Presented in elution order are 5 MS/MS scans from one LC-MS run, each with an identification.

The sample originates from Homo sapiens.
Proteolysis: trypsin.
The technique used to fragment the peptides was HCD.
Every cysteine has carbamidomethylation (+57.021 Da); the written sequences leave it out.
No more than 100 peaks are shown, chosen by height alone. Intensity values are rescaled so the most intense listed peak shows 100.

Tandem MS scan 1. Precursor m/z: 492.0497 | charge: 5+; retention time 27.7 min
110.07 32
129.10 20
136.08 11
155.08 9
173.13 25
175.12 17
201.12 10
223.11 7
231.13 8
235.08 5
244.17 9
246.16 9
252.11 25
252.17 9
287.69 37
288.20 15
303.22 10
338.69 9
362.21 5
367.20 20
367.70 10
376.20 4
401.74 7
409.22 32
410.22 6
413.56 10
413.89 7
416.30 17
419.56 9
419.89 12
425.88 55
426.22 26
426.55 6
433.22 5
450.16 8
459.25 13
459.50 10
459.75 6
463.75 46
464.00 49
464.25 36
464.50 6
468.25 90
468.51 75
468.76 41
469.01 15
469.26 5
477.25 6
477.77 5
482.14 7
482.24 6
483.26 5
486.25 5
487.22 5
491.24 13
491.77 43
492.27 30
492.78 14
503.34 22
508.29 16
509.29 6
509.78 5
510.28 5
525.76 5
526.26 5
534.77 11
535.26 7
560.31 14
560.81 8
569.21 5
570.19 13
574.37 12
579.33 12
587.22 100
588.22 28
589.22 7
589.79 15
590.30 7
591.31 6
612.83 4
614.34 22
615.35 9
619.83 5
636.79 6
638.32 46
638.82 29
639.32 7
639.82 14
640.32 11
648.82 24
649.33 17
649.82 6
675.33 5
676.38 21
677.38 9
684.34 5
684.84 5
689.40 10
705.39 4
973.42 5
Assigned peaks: 175.12 y(1) +R, 288.20 y(2) +I, 416.30 y(3) +K, 503.34 y(4) +S, 252.17 y(4)++, 574.37 y(5) +A, 287.69 y(5)++, 689.40 y(6) +D, 401.74 y(7)++ +L, 459.25 y(8)++ +D, 509.78 y(9)++ +T, 560.31 y(10)++ +T, 419.56 y(11)+++ +H, 252.11 b(2) +HN, 587.22 b(5) +GYD, 619.83 y(11)-H2O++, 235.08 b(2)-NH3, 569.21 b(5)-H2O, 570.19 b(5)-NH3, 450.16 int NGYD, 468.25 int KHTT, 486.25 int PRTM, 614.34 int PRTMK, 110.07 imm. H, 136.08 imm. Y, 419.89 y(11)+++ iso1, 560.81 y(10)++ iso1, 588.22 b(5) iso1, 589.22 b(5) iso2, 615.35 int PRTMK iso1
Best candidate: HNGYDPRTMKHTTDLDASKIR (confidence 99%)
Molecular formula: C103H166N34O34S
Precursor error: +3.9 ppm
Bonds covered: 13 of 20
Protein's organism: Homo sapiens

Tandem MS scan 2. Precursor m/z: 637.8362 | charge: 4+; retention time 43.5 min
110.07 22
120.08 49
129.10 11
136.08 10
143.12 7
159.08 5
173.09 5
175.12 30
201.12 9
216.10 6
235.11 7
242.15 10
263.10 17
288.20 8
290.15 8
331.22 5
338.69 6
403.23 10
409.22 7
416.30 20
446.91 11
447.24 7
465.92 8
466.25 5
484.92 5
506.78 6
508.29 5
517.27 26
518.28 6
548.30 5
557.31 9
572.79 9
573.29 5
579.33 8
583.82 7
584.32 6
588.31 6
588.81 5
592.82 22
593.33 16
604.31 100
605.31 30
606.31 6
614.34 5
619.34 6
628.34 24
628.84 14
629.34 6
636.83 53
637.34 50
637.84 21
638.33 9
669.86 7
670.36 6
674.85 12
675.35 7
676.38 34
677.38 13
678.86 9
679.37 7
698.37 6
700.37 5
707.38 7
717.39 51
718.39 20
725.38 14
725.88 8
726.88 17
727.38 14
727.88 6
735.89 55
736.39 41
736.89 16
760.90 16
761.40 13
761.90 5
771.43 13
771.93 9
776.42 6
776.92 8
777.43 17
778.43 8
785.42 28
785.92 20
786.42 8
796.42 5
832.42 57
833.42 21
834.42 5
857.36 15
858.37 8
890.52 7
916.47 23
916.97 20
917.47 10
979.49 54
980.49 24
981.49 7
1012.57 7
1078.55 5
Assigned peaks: 175.12 y(1) +R, 290.15 y(2) +D, 403.23 y(3) +L, 517.27 y(4) +N, 604.31 y(5) +S, 717.39 y(6) +I, 832.42 y(7) +D, 979.49 y(8) +F, 1078.55 y(9) +V, 242.15 b(2) +LQ, 506.78 b(10)++, 557.31 b(11)++ +T, 592.82 b(12)++ +A, 628.34 b(13)++ +A, 678.86 b(14)++ +T, 707.38 b(15)++ +G, 735.89 b(16)++ +G, 785.42 b(17)++ +V, 916.47 b(19)++ +FD, 700.37 y(6)-NH3, 548.30 b(11)-H2O++, 583.82 b(12)-H2O++, 619.34 b(13)-H2O++, 669.86 b(14)-H2O++, 698.37 b(15)-H2O++, 726.88 b(16)-H2O++, 776.42 b(17)-H2O++, 637.84 prec++++, 159.08 int GT, 173.09 int TA, 201.12 int IS, 216.10 int GTG, 235.11 int FD-CO, 263.10 int FD, 120.08 imm. F, 518.28 y(4) iso1, 584.32 b(12)-H2O++ iso1, 593.33 b(12)++ iso1, 605.31 y(5) iso1, 606.31 y(5) iso2, 628.84 b(13)++ iso1, 629.34 b(13)++ iso2, 670.36 b(14)-H2O++ iso1, 679.37 b(14)++ iso1, 718.39 y(6) iso1, 727.38 b(16)-H2O++ iso1, 727.88 b(16)-H2O++ iso2, 736.39 b(16)++ iso1, 736.89 b(16)++ iso2, 776.92 b(17)-H2O++ iso1, 785.92 b(17)++ iso1, 786.42 b(17)++ iso2, 833.42 y(7) iso1, 834.42 y(7) iso2, 916.97 b(19)++ iso1, 917.47 b(19)++ iso2, 980.49 y(8) iso1, 981.49 y(8) iso2
Best candidate: LQKRGTGGVDTAATGGVFDISNLDR (confidence 99%)
Molecular formula: C107H178N34O38
Precursor error: +4.5 ppm
Bonds covered: 16 of 24
Protein's organism: Homo sapiens

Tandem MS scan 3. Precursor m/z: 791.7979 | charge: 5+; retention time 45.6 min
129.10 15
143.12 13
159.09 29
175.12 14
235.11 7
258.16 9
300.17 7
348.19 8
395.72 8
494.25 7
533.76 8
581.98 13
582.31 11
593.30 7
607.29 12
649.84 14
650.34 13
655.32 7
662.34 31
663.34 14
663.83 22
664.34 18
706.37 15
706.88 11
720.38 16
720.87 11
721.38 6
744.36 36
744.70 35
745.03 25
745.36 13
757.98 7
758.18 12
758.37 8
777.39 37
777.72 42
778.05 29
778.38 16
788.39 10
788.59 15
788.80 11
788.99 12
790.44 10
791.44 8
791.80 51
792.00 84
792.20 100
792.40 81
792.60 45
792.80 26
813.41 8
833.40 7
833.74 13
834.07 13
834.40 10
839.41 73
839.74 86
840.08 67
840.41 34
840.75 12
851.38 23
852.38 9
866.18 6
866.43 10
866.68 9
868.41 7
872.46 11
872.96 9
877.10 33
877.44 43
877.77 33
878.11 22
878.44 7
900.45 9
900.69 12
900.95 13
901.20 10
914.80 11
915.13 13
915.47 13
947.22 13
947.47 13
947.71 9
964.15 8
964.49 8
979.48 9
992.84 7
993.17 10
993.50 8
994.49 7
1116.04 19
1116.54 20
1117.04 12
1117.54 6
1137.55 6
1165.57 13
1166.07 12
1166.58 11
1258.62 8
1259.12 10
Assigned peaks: 175.12 y(1) +R, 662.34 y(6), 395.72 y(7)++ +K, 1137.55 y(10) +SME, 872.46 y(15)++, 581.98 y(15)+++, 1116.04 y(19)++, 744.36 y(19)+++, 1165.57 y(20)++ +V, 777.39 y(20)+++, 1258.62 y(21)++ +W, 839.41 y(21)+++, 877.10 y(22)+++ +I, 914.80 y(23)+++ +L, 992.84 y(25)+++ +SF, 494.25 b(4), 851.38 b(7) +NNE, 979.48 b(8) +K, 533.76 b(9)++ +S, 607.29 b(10)++ +F, 663.83 b(11)++ +L, 720.38 b(12)++ +I, 813.41 b(13)++ +W, 655.32 b(11)-NH3++, 143.12 a(2), 788.39 prec-NH3^5, 791.80 prec^5, 235.11 int SF, 300.17 int IW, 348.19 int SFL, 159.09 imm. W, 582.31 y(15)+++ iso1, 663.34 y(6) iso1, 664.34 b(11)++ iso1, 744.70 y(19)+++ iso1, 745.03 y(19)+++ iso2, 745.36 y(19)+++ iso3, 777.72 y(20)+++ iso1, 778.05 y(20)+++ iso2, 778.38 y(20)+++ iso3, 788.59 prec-NH3^5 iso1, 788.80 prec-NH3^5 iso2, 788.99 prec-NH3^5 iso3, 792.00 prec^5 iso1, 792.20 prec^5 iso2, 792.40 prec^5 iso3, 839.74 y(21)+++ iso1, 840.08 y(21)+++ iso2, 840.41 y(21)+++ iso3, 852.38 b(7) iso1, 872.96 y(15)++ iso1, 877.44 y(22)+++ iso1, 877.77 y(22)+++ iso2, 878.11 y(22)+++ iso3, 915.13 y(23)+++ iso1, 915.47 y(23)+++ iso2, 993.17 y(25)+++ iso1, 993.50 y(25)+++ iso2, 1116.54 y(19)++ iso1, 1117.04 y(19)++ iso2, 1117.54 y(19)++ iso3, 1166.07 y(20)++ iso1, 1166.58 y(20)++ iso2, 1259.12 y(21)++ iso1
Best candidate: GIWHNNEKSFLIWVNEEDHTRVISMEKGGNMKR (confidence 99%)
Molecular formula: C173H268N52O51S2
Precursor error: +2.9 ppm
Bonds covered: 14 of 32
Protein's organism: Homo sapiens

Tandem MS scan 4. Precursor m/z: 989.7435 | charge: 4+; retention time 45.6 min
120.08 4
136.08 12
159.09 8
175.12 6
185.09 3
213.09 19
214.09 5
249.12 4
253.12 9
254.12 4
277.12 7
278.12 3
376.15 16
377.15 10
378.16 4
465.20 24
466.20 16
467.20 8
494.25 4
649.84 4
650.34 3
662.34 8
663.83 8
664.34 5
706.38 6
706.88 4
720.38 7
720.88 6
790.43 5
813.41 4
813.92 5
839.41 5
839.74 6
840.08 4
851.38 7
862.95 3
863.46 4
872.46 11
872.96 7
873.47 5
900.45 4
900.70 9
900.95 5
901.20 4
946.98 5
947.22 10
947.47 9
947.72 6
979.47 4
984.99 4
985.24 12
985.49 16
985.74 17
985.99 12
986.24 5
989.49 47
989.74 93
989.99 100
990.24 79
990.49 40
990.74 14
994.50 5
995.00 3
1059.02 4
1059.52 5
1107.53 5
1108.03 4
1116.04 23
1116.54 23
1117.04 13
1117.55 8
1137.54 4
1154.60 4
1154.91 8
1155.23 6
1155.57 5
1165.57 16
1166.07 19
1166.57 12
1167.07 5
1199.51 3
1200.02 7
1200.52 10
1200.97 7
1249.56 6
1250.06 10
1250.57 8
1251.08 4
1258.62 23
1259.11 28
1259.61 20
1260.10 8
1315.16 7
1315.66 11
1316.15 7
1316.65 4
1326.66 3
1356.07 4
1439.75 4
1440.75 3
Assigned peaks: 175.12 y(1) +R, 662.34 y(6), 790.43 y(7) +K, 1137.54 y(10) +SME, 872.46 y(15)++, 994.50 y(17)++ +ED, 1059.02 y(18)++ +E, 1116.04 y(19)++ +N, 1165.57 y(20)++ +V, 1258.62 y(21)++ +W, 839.41 y(21)+++, 1315.16 y(22)++ +I, 900.45 y(30)++++, 494.25 b(4), 851.38 b(7) +NNE, 979.47 b(8) +K, 1326.66 b(11) +SFL, 663.83 b(11)++, 1439.75 b(12) +I, 720.38 b(12)++, 813.41 b(13)++ +W, 862.95 b(14)++ +V, 985.49 y(17)-H2O++, 1107.53 y(19)-NH3++, 984.99 prec-H2O++++, 985.24 prec-NH3++++, 989.49 prec++++, 120.08 imm. F, 159.09 imm. W, 664.34 b(11)++ iso1, 720.88 b(12)++ iso1, 813.92 b(13)++ iso1, 839.74 y(21)+++ iso1, 840.08 y(21)+++ iso2, 863.46 b(14)++ iso1, 872.96 y(15)++ iso1, 873.47 y(15)++ iso2, 900.70 y(30)++++ iso1, 900.95 y(30)++++ iso2, 901.20 y(30)++++ iso3, 985.99 y(17)-H2O++ iso1, 989.74 prec++++ iso1, 989.99 prec++++ iso2, 990.24 prec++++ iso3, 995.00 y(17)++ iso1, 1059.52 y(18)++ iso1, 1108.03 y(19)-NH3++ iso1, 1116.54 y(19)++ iso1, 1117.04 y(19)++ iso2, 1117.55 y(19)++ iso3, 1166.07 y(20)++ iso1, 1166.57 y(20)++ iso2, 1167.07 y(20)++ iso3, 1259.11 y(21)++ iso1, 1259.61 y(21)++ iso2, 1260.10 y(21)++ iso3, 1315.66 y(22)++ iso1, 1316.15 y(22)++ iso2, 1316.65 y(22)++ iso3, 1440.75 b(12) iso1
Best candidate: GIWHNNEKSFLIWVNEEDHTRVISMEKGGNMKR selected as M+1 (confidence 90%)
Molecular formula: C173H268N52O51S2
Bonds covered: 15 of 32
Protein's organism: Homo sapiens

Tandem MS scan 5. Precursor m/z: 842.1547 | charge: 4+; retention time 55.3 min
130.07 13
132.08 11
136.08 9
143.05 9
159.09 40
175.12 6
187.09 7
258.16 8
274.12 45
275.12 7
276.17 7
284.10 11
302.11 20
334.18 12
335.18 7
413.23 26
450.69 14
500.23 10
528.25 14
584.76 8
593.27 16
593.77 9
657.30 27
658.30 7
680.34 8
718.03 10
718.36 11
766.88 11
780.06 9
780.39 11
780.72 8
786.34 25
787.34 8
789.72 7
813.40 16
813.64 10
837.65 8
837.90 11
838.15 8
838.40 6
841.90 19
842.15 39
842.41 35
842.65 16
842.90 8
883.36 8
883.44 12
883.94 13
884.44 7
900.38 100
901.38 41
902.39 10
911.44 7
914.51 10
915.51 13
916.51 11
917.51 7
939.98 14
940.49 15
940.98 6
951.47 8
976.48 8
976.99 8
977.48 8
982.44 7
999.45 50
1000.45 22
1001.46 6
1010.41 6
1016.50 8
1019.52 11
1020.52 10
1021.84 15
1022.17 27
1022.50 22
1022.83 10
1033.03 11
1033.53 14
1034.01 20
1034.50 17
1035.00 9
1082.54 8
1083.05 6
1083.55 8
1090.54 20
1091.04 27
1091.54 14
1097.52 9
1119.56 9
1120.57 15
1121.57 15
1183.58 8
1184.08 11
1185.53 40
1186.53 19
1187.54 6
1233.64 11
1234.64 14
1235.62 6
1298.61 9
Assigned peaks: 175.12 y(1) +R, 276.17 y(2) +T, 413.23 y(3) +H, 528.25 y(4) +D, 657.30 y(5) +E, 786.34 y(6) +E, 900.38 y(7) +N, 450.69 y(7)++, 999.45 y(8) +V, 500.23 y(8)++, 1185.53 y(9) +W, 593.27 y(9)++, 1298.61 y(10) +I, 1021.84 y(25)+++, 302.11 b(2) +DW, 911.44 b(8), 1097.52 b(9) +W, 1034.01 b(17)++, 1090.54 b(18)++ +I, 1183.58 b(19)++ +W, 883.36 y(7)-NH3, 584.76 y(9)-NH3++, 284.10 b(2)-H2O, 274.12 a(2), 883.44 a(8), 837.65 prec-NH3++++, 841.90 prec++++, 159.09 imm. W, 275.12 a(2) iso1, 593.77 y(9)++ iso1, 658.30 y(5) iso1, 787.34 y(6) iso1, 837.90 prec-NH3++++ iso1, 838.15 prec-NH3++++ iso2, 838.40 prec-NH3++++ iso3, 842.15 prec++++ iso1, 842.41 prec++++ iso2, 842.65 prec++++ iso3, 884.44 a(8) iso1, 901.38 y(7) iso1, 902.39 y(7) iso2, 1000.45 y(8) iso1, 1001.46 y(8) iso2, 1022.17 y(25)+++ iso1, 1022.50 y(25)+++ iso2, 1022.83 y(25)+++ iso3, 1034.50 b(17)++ iso1, 1035.00 b(17)++ iso2, 1091.04 b(18)++ iso1, 1091.54 b(18)++ iso2, 1184.08 b(19)++ iso1, 1186.53 y(9) iso1, 1187.54 y(9) iso2
Best candidate: DWPDARGIWHNNEKSFLIWVNEEDHTR selected as M+1 (confidence 90%)
Molecular formula: C151H214N44O45
Bonds covered: 13 of 26
Protein's organism: Homo sapiens